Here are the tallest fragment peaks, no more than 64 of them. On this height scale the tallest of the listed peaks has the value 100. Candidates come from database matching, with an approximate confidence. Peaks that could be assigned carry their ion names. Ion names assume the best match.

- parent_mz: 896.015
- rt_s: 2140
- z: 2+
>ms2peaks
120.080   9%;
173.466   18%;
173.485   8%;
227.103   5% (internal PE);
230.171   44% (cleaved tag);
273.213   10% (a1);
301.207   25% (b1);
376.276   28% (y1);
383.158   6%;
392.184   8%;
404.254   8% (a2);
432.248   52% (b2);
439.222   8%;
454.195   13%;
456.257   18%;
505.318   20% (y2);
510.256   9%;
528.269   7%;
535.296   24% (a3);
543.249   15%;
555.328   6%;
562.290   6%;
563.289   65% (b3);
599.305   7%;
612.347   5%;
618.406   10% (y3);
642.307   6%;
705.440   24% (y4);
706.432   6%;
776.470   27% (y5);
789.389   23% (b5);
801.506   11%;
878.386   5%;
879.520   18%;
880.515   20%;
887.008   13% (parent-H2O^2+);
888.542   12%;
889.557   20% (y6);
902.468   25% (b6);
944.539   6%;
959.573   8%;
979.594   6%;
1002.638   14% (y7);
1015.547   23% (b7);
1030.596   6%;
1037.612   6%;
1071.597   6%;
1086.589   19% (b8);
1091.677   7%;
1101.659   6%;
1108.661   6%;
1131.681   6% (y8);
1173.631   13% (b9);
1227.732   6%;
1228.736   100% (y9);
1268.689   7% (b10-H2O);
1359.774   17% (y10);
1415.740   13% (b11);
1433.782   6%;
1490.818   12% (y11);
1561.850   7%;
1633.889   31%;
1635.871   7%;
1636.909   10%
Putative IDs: {"[+229.1629]-AMMPELLASIEK[+229.1629]": "very strong"}
Formula: C74[13C]8H141N15[15N]2O22S2 | Calculated mass: 1790.0088 Da | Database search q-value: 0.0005

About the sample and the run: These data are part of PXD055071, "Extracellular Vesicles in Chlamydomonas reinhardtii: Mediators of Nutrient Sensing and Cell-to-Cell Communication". Sample species: Chlamydomonas reinhardtii. Sample conditions: material: extracellular vesicles from culture medium. The enzyme used for digestion was trypsin. Fragmentation: HCD; instrument: Orbitrap Fusion.